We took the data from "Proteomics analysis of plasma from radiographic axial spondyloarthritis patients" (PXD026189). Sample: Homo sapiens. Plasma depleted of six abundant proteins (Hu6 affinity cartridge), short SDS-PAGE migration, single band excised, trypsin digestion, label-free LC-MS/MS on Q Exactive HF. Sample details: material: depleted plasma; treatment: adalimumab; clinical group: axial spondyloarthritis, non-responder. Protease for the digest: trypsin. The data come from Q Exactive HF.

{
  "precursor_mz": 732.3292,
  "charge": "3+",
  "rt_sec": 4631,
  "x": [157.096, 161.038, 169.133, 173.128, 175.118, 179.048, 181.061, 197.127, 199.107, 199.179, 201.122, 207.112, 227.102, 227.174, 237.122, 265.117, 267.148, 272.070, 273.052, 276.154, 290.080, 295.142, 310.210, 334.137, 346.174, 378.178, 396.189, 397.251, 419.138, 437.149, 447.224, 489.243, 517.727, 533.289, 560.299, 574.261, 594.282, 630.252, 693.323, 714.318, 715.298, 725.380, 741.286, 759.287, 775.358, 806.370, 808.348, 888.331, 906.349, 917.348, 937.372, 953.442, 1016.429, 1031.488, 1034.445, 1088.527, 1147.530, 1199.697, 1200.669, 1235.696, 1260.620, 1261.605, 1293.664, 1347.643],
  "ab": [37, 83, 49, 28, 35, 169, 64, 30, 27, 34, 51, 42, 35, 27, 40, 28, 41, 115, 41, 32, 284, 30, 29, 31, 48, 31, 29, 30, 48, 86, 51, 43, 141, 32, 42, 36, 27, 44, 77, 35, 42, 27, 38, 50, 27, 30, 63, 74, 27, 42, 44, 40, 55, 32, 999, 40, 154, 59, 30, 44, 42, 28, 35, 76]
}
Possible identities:
#1 C(+57.02)Q(+0.98)FFTYSLLPEDC(+57.02)KEEK [secure, 99%]
Modified residues: carbamidomethylation on C1, deamidation on Q2 and carbamidomethylation on C13
Formula: C97H143N21O33S2
Calculated mass: 2193.9599 Da
Explained intensity: 66%
Bonds covered: 11 of 16
From protein: Plasma kallikrein (KLKB1, P03952)
Protein positions: 328-344
Order not shown by the fragments: C1-Q2, T5-Y6, P10-E11, K14-E15, E16-K17
Peak labels:
276.154  y2
533.289  y4
267.148  y4++
693.323  y5
808.348  y6
1034.445  y8
517.727  y8++
1147.530  y9
574.261  y9++
1260.620  y10
1347.643  y11
806.370  y13++
953.442  y15++
290.080  b2
437.149  b3
1016.429  y8-H2O
272.070  b2-H2O
273.052  b2-NH3
419.138  b3-H2O
917.348  b7-H2O
173.128  int(SL-CO)
199.107  int(PE-CO)
199.179  int(LL-CO)
201.122  int(SL)
227.102  int(PE)
227.174  int(LL)
237.122  int(TY-CO)
265.117  int(TY)
295.142  int(FF)
378.178  int(FFT-H2O)
396.189  int(FFT)
630.252  int(PEDC(+57.02)K)